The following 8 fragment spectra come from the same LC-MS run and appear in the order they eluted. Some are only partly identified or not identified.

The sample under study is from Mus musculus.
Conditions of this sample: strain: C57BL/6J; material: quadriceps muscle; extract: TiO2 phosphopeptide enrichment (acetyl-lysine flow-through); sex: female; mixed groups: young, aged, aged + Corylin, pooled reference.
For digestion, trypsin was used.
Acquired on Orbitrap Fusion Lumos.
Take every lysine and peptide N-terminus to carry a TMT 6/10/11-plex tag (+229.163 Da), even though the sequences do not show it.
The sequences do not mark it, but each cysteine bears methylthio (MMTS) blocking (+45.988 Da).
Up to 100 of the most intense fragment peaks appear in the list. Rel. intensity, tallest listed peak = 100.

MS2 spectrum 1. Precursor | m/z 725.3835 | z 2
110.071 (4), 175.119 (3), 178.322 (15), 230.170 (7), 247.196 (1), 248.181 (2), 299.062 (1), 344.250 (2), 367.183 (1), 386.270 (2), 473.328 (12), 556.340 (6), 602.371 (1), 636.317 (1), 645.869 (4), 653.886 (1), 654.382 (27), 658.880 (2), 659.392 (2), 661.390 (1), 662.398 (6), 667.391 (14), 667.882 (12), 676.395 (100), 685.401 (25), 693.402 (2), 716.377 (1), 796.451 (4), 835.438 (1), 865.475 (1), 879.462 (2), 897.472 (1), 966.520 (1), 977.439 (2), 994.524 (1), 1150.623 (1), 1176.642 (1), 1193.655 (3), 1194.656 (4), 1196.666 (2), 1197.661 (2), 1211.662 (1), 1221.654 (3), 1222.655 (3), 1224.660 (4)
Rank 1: RTS(+79.97)HGEPK
Conf.: 0.85
Also possible: RT(+79.97)SHGEPK, 0.10
Positional isomers that this scan does not fully resolve.
Modifications: phosphorylation on S3
Protein: LIM and calponin homology domains-containing protein 1 (Limch1, Q3UH68)
Protein positions: 254-261
Measured neutral mass: 1448.752 Da
Stretches of unproven order: T2-S3, P7-K8
Peak identities (first sequence): 473.328: y2, 602.371: y3, 659.392: y4, 796.451: y5, 386.270: b1, 977.439: b6, 865.475: y6-H3PO4, 966.520: y7-H3PO4, 556.340: b3-H3PO4, 693.402: b4-H3PO4, 879.462: b6-H3PO4, 676.395: precursor-H3PO4^2, 716.377: precursor-H2O^2, 110.071: Imm-H, 230.170: intact tag

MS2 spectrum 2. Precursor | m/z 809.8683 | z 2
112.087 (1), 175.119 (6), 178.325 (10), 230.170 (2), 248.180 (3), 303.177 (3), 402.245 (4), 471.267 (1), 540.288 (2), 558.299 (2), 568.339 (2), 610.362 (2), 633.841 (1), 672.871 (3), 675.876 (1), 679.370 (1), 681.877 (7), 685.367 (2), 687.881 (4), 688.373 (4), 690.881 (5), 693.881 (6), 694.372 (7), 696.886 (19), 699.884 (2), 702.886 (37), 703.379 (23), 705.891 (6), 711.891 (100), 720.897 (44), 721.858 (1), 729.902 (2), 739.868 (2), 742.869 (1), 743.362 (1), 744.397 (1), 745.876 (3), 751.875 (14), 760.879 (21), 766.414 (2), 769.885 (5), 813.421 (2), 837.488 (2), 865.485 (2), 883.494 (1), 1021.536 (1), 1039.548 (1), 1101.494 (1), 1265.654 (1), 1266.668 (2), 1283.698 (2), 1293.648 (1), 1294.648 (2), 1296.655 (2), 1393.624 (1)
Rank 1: SHRS(+79.97)SVSS(+79.97)VGAR
Conf.: 0.65
Also possible: SHRS(+79.97)SVS(+79.97)SVGAR, 0.15
Positional isomers that this scan does not fully resolve.
Measured neutral mass: 1617.722 Da
Peak identities (first sequence): 175.119: y1, 303.177: y3, 402.245: y4, 610.362: b3, 471.267: y5-H3PO4, 558.299: y6-H3PO4, 744.397: y8-H3PO4, 766.414: b5-H3PO4, 865.485: b6-H3PO4, 760.879: precursor-H3PO4^2, 112.087: Imm-R-NH3, 230.170: intact tag

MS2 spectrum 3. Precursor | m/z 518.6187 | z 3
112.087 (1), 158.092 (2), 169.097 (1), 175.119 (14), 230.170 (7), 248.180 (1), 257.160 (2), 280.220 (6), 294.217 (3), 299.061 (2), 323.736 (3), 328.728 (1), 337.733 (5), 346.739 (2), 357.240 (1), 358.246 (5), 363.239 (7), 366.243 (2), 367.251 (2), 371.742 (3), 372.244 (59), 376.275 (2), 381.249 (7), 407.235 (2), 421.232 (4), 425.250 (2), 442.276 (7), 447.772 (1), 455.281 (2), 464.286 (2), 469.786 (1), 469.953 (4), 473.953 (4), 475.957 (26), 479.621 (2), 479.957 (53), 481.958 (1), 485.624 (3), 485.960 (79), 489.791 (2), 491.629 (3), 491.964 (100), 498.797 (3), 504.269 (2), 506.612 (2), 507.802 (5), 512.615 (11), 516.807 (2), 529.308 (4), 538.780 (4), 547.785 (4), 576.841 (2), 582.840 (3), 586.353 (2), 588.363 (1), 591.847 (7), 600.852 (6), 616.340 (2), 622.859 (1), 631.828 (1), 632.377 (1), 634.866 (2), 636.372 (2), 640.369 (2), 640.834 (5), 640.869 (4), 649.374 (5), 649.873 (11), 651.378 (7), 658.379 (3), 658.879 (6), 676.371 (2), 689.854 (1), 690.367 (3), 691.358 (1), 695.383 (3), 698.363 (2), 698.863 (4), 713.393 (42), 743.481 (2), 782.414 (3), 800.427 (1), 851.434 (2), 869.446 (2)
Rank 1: KSS(+79.97)PSSPAVR
Conf.: 0.65
Also possible: KS(+79.97)SPSSPAVR, 0.35
Positional isomers that this scan does not fully resolve.
Protein: Trafficking protein particle complex subunit 14 (Trappc14, Q3UTZ3)
Protein positions: 493-502
Measured neutral mass: 1552.834 Da
Peak identities (first sequence): 175.119: y1, 442.276: y4, 529.308: y5, 616.340: y6, 713.393: y7, 294.217: b1^2, 337.733: b2^2, 421.232: b3^2, 640.834: b8^2, 690.367: b9^2, 158.092: y1-NH3, 257.160: y2-NH3, 425.250: y4-NH3, 695.383: y7-H2O, 782.414: y8-H3PO4, 869.446: y9-H3PO4, 328.728: b2-H2O^2, 743.481: b3-H3PO4, 372.244: b3-H3PO4^2, 464.286: b5-H3PO4^2, 504.269: b5-H2O^2, 507.802: b6-H3PO4^2, 547.785: b6-H2O^2, 591.847: b8-H3PO4^2, 631.828: b8-H2O^2, 485.960: precursor-H3PO4^3, 512.615: precursor-H2O^3, 169.097: internal PA, 112.087: Imm-R-NH3, 230.170: intact tag

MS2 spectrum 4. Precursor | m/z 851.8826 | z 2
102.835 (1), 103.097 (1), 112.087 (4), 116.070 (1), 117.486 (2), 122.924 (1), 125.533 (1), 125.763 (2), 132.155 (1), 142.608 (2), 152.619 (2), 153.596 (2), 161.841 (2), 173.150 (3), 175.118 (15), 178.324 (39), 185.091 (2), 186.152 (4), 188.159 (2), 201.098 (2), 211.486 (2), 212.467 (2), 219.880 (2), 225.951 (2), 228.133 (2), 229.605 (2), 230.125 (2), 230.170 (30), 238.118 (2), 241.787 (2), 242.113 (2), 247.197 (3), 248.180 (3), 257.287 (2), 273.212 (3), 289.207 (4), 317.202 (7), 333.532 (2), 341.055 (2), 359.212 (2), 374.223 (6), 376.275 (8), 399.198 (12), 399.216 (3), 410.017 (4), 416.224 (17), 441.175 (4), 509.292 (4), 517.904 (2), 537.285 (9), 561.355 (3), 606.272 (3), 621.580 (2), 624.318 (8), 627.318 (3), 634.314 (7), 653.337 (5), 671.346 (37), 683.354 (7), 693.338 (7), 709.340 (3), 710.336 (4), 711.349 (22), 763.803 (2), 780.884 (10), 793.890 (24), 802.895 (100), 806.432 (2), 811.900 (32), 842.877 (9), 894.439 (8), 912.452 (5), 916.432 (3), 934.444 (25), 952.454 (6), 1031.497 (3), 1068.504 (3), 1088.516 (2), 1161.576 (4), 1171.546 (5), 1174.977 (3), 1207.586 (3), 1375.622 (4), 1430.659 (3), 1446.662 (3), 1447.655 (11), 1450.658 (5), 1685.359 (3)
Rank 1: SGYSS(+79.97)PGSPGTPGSR
Conf.: 0.50
Also possible: SGYSSPGS(+79.97)PGTPGSR, 0.45
Positional isomers that this scan does not fully resolve.
Protein: Microtubule-associated protein tau (Mapt, P10637)
Protein positions: 487-501
Measured neutral mass: 1701.751 Da
Peak identities (first sequence): 175.118: y1, 416.224: y4, 671.346: y7, 912.452: y10, 317.202: b1, 374.223: b2, 537.285: b3, 624.318: b4, 399.198: y4-NH3, 653.337: y7-H2O, 894.439: y10-H2O, 1068.504: y12-H3PO4, 693.338: b5-H3PO4, 934.444: b8-H3PO4, 1031.497: b9-H3PO4, 1088.516: b10-H3PO4, 289.207: a1, 509.292: a3, 802.895: precursor-H3PO4^2, 842.877: precursor-H2O^2, 185.091: internal SP, 242.113: internal PGS, 112.087: Imm-R-NH3, 230.170: intact tag

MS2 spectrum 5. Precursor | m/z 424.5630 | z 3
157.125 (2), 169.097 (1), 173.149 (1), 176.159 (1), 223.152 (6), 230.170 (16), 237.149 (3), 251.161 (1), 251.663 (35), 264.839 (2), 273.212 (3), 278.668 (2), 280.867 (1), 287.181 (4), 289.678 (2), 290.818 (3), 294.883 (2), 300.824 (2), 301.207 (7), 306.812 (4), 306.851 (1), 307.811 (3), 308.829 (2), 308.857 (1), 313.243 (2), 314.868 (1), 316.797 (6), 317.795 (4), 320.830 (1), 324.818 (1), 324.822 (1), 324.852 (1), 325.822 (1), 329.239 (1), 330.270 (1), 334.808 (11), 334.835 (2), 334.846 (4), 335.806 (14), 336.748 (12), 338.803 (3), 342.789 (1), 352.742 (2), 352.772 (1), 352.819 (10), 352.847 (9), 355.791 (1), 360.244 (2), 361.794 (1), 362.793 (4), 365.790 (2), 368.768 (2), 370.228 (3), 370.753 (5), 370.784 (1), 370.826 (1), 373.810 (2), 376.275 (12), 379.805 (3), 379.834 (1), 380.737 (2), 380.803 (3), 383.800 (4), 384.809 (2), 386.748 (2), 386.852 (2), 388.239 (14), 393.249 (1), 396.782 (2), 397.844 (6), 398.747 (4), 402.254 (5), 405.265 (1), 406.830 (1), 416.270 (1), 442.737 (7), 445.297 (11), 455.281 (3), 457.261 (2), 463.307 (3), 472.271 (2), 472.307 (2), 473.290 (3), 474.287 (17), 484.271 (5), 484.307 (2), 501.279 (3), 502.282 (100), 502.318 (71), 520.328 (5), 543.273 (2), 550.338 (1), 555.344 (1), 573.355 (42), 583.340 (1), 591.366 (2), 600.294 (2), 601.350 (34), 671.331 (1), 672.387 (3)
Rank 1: ASNVAGS(+79.97)K
Conf.: 0.99
Modifications: phosphorylation on S7
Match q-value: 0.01
Protein: Titin (Ttn, A2ASS6)
Protein positions: 25489-25496
Measured neutral mass: 1270.667 Da
Stretches of unproven order: none
Peak identities: 376.275: y1, 543.273: y2, 600.294: y3, 671.331: y4, 301.207: b1, 388.239: b2, 502.282: b3, 601.350: b4, 672.387: b5, 445.297: y2-H3PO4, 223.152: y2-H3PO4^2, 502.318: y3-H3PO4, 251.663: y3-H3PO4^2, 573.355: y4-H3PO4, 287.181: y4-H3PO4^2, 370.228: b2-H2O, 484.271: b3-H2O, 583.340: b4-H2O, 273.212: a1, 360.244: a2, 474.287: a3, 230.170: intact tag

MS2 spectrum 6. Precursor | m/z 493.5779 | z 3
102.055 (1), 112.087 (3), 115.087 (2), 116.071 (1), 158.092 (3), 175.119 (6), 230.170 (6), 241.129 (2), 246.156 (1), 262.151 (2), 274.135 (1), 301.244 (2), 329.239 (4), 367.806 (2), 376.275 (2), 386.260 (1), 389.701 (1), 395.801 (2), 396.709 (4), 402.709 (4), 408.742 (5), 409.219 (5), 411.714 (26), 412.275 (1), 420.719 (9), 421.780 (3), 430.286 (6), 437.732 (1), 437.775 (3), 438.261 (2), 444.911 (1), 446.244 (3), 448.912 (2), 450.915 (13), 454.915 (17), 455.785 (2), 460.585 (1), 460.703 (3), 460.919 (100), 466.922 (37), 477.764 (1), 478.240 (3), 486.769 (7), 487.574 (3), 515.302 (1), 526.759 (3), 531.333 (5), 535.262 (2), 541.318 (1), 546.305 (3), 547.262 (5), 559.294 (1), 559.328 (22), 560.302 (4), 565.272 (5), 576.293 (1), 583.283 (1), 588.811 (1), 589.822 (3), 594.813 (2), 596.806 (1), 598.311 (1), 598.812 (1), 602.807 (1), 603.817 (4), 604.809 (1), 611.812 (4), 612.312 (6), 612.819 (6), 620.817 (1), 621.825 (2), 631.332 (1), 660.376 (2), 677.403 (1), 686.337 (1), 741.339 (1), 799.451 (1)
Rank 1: VTETRSS(+79.97)FSR
Conf.: 0.85
Also possible: VTETRS(+79.97)SFSR, 0.10
Positional isomers that this scan does not fully resolve.
Modifications: phosphorylation on S7
Protein: Neurofilament medium polypeptide (Nefm, P08553)
Protein positions: 17-26
Measured neutral mass: 1477.712 Da
Stretches of unproven order: S6-S7
Peak identities (first sequence): 175.119: y1, 262.151: y2, 409.219: y3, 460.703: y7^2, 329.239: b1, 430.286: b2, 559.328: b3, 660.376: b4, 408.742: b5^2, 158.092: y1-NH3, 478.240: y4-H3PO4, 565.272: y5-H3PO4, 411.714: y7-H3PO4^2, 412.275: b2-H2O, 541.318: b3-H2O, 799.451: b5-NH3, 486.769: b7-H3PO4^2, 560.302: b8-H3PO4^2, 603.817: b9-H3PO4^2, 301.244: a1, 531.333: a3, 460.919: precursor-H3PO4^3, 487.574: precursor-H2O^3, 102.055: Imm-E, 112.087: Imm-R-NH3, 230.170: intact tag

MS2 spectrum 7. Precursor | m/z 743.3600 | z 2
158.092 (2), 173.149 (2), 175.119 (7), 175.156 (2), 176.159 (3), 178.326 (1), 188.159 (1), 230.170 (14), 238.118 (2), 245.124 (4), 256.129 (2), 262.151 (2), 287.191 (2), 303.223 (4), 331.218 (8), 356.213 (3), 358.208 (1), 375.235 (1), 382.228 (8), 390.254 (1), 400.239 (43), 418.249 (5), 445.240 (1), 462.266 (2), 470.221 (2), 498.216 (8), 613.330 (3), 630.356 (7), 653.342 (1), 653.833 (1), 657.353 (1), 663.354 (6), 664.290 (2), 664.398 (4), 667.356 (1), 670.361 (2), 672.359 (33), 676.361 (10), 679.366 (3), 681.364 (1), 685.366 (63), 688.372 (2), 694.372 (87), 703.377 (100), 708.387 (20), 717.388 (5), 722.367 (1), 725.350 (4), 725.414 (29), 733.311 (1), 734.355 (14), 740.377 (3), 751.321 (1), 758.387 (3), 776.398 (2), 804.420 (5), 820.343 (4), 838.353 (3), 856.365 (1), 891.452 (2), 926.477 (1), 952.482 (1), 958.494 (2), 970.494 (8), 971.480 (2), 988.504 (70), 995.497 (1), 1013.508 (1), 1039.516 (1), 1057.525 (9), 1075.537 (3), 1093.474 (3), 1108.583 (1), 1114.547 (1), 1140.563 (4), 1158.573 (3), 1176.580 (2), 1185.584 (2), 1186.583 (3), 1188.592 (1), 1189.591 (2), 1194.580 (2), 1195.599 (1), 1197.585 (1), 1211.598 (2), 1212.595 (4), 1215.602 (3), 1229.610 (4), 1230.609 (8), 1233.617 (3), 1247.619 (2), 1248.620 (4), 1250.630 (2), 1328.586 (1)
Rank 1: TS(+79.97)PSSSPASLSR
Conf.: 0.99
Modifications: phosphorylation on S2
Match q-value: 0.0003
Protein: Choline-phosphate cytidylyltransferase A (Pcyt1a, P49586)
Protein positions: 342-353
Measured neutral mass: 1484.705 Da
Stretches of unproven order: P7-A8
Peak identities: 175.119: y1, 262.151: y2, 375.235: y3, 462.266: y4, 630.356: y6, 717.388: y7, 804.420: y8, 891.452: y9, 988.504: y10, 331.218: b1, 498.216: b2, 856.365: b6, 158.092: y1-NH3, 245.124: y2-NH3, 358.208: y3-NH3, 445.240: y4-NH3, 613.330: y6-NH3, 970.494: y10-H2O, 971.480: y10-NH3, 1057.525: y11-H3PO4, 400.239: b2-H3PO4, 664.290: b4-H2O, 751.321: b5-H2O, 758.387: b6-H3PO4, 838.353: b6-H2O, 926.477: b8-H3PO4, 1013.508: b9-H3PO4, 1093.474: b9-H2O, 303.223: a1, 470.221: a2, 694.372: precursor-H3PO4^2, 734.355: precursor-H2O^2, 238.118: internal SPA-H2O, 256.129: internal SPA, 230.170: intact tag

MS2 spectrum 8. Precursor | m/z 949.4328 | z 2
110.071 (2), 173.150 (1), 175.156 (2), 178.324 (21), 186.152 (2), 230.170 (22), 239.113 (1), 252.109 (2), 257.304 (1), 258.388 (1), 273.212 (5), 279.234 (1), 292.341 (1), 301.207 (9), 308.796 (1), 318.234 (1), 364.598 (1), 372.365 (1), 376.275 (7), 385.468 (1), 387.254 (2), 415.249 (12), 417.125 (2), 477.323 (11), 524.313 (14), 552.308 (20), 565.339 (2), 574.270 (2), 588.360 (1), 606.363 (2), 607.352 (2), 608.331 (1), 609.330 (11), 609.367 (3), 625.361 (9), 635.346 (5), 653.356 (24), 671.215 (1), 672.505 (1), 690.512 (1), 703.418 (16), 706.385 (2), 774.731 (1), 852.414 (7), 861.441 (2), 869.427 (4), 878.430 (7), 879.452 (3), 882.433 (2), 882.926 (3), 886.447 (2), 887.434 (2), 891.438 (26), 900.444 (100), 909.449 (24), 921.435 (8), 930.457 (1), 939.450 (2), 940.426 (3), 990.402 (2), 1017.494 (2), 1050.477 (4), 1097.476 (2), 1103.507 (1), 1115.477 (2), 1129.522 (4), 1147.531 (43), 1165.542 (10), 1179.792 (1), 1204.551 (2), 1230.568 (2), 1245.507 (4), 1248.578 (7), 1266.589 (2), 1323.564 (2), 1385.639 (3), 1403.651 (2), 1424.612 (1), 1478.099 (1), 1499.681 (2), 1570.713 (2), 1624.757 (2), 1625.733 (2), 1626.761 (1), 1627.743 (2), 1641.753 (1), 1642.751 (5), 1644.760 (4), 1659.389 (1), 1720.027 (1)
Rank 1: ANHTPES(+79.97)CPETK
Conf.: 0.99
Modifications: phosphorylation on S7
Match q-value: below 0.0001
Protein: Titin (Ttn, A2ASS6)
Protein positions: 18951-18962
Measured neutral mass: 1896.851 Da
Stretches of unproven order: P5-E6
Peak identities: 376.275: y1, 477.323: y2, 606.363: y3, 703.418: y4, 852.414: y5, 1245.507: y8, 301.207: b1, 415.249: b2, 552.308: b3, 653.356: b4, 879.452: b6, 588.360: y3-H2O, 921.435: y6-H3PO4, 1050.477: y7-H3PO4, 1147.531: y8-H3PO4, 574.270: y8-H3PO4^2, 1248.578: y9-H3PO4, 1385.639: y10-H3PO4, 1499.681: y11-H3PO4, 635.346: b4-H2O, 861.441: b6-H2O, 1097.476: b8-H3PO4, 1323.564: b10-H3PO4, 1424.612: b11-H3PO4, 273.212: a1, 387.254: a2, 524.313: a3, 625.361: a4, 900.444: precursor-H3PO4^2, 940.426: precursor-H2O^2, 239.113: internal HT, 252.109: internal NH, 110.071: Imm-H, 230.170: intact tag